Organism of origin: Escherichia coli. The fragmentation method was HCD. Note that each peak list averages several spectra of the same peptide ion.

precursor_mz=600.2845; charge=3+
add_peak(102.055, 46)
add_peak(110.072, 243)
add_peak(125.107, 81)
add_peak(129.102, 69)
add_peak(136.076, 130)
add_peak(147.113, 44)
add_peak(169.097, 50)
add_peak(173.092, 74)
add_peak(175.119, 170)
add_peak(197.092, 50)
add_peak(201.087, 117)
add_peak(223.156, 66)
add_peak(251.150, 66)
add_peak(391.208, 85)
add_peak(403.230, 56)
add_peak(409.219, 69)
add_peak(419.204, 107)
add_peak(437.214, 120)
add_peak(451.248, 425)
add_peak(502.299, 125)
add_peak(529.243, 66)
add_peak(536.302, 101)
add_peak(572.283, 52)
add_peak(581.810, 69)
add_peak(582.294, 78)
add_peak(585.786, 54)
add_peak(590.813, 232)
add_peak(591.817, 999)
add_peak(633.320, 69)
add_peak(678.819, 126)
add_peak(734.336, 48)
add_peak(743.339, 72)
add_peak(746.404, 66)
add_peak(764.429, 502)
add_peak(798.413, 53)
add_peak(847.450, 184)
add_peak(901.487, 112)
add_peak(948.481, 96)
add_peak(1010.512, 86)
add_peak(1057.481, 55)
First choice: AEIEGEIGDSHM(+43.01)GLAAR [fairly high, 90%]
PTMs: carbamylation on M12; Molecular formula: C73H119N23O28S; Bonds covered: 6 of 16; Source protein: Protein RecA (recA, P0A7G6); Protein positions: 154-170; Species: Escherichia coli; Stretches of unproven order: A1-E2, G5-E6, G8-A16
Labelled peaks:
m/z 110.072: immonium H
m/z 175.119: y1
m/z 678.819: y13^2+
m/z 201.087: b2
m/z 173.092: a2
m/z 743.339: y14^2+
m/z 529.243: y10^2+
m/z 1057.481: y10
m/z 585.786: y11^2+
m/z 734.336: y14-18^2+
m/z 102.055: immonium E